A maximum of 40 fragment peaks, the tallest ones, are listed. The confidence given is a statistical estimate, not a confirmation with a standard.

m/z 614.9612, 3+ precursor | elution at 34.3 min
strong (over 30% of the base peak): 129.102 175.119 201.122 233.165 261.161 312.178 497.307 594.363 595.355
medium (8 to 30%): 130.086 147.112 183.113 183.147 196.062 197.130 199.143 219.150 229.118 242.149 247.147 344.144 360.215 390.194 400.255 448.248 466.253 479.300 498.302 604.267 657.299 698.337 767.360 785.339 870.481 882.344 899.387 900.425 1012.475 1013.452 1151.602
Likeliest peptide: IDDLQM[Oxidation]VLNQTEDHR (0.99)
Molecular formula: C75H123N23O29S; Calculated mass: 1841.8578 Da; Error: +2.2 ppm; Share of listed intensity explained: 33%; Taxon: Mus musculus; Residues the ladder does not order: I1-D2, L4-V7, T11-D13
Fragment matches:
- y2, 312.18
- y1, 175.12
- a2, 201.12
- y8, 1012.48
- b3, 344.14
- y7, 899.39
- b2, 229.12
- y6, 785.34
- y5, 657.30

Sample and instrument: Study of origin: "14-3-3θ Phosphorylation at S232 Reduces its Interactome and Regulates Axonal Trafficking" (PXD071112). The specimen is from Mus musculus. Sample conditions: material: cerebral cortex; genotype: 14-3-3θ S232A knock-in; sex: male; time: 3 months of age; extract: anti-14-3-3θ immunoprecipitation. enzyme=trypsin. Spectra from LTQ Orbitrap Velos, fragmentation method HCD.